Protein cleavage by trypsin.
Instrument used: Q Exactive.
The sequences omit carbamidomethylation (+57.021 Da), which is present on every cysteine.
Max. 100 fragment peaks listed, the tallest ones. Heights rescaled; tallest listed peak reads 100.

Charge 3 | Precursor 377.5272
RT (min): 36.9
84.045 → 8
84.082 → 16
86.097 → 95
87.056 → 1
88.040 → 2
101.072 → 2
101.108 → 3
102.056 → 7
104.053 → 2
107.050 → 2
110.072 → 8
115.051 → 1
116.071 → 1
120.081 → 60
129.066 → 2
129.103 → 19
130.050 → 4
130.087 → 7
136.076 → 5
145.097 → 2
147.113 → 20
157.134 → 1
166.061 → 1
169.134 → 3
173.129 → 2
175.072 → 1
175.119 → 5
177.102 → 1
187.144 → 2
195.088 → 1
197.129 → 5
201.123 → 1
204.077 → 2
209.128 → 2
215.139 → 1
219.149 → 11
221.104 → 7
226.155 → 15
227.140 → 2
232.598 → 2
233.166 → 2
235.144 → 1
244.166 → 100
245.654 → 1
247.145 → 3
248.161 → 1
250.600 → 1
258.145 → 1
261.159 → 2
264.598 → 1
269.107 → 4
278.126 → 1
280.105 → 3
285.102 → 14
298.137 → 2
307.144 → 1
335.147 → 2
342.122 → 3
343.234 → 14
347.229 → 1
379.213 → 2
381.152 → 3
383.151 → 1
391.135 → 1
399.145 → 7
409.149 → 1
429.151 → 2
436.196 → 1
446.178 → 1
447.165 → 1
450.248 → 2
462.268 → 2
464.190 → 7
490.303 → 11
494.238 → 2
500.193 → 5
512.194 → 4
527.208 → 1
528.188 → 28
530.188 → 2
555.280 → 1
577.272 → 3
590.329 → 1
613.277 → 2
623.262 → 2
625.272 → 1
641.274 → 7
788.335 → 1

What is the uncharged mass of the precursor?
Using (m/z − 1.00728) × 3, the mass is 1129.560 Da.

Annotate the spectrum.
84.045 Imm-E-18 | 84.082 Imm-K-17 | 86.097 Imm-L/I | 87.056 GG-28 internal | 101.108 Imm-K | 102.056 Imm-E | 104.053 Imm-M | 110.072 Imm-H | 115.051 GG internal | 120.081 Imm-F | 129.103 y1-18 | 130.087 y1-17 | 147.113 y1 | 169.134 VP-28 internal | 195.088 HG internal | 197.129 VP internal | 219.149 FV-28 internal | 221.104 b2-64 | 226.155 y2-18 | 227.140 y2-17 | 233.166 IF-28 internal | 244.166 y2 | 245.654 y4^2+ | 247.145 FV internal | 261.159 IF internal | 264.598 b5^2+ | 278.126 b3-64 | 285.102 b2 | 335.147 b4-64 | 342.122 b3 | 343.234 y3 | 381.152 HGGE internal | 399.145 b4 | 464.190 b5-64 | 490.303 y4 | 500.193 a5 | 528.188 b5 | 577.272 b6-64 | 613.277 a6 | 623.262 b6-18 | 641.274 b6 | 788.335 b7

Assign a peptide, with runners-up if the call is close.
M[Oxidation]HGGEIFVPK
Confidence: high

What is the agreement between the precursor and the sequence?
Expected m/z 377.5269; deviation +0.7 ppm.

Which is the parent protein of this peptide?
Polysaccharide biosynthesis protein CapD (Pden_0093, A1AY66), residues 218 to 227.

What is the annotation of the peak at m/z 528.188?
m/z 528.188 is due to b5, that is, the first 5 residues (MHGGE), charge 1+.